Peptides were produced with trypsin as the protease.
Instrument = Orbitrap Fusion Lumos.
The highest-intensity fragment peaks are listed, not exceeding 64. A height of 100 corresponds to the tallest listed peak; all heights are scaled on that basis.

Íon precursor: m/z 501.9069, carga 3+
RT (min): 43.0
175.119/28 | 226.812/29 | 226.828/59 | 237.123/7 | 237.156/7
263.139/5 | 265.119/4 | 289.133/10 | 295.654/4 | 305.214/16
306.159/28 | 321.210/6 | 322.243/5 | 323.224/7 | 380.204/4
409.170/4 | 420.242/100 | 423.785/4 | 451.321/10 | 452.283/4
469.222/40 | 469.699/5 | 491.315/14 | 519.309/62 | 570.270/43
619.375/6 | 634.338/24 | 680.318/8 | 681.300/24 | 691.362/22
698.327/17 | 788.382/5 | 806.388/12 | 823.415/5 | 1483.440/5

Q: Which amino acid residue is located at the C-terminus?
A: R (arginine).

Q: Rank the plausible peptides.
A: [+304.2071]-DVDGDQTYMR, near certain, 99%

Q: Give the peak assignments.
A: y1 = 175.119; y2 = 306.159; y3 = 469.222; y4 = 570.270; y5 = 698.327; b1 = 420.242; b2 = 519.309; b3 = 634.338; b4 = 691.362; b5 = 806.388; y2-17 = 289.133; y5-18 = 680.318; y5-17 = 681.300; a2 = 491.315; int TY-28 = 237.123; int TY = 265.119; tag ion = 305.214

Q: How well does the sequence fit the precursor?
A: The m/z should be 501.9071 in theory, so the error is -0.5 ppm.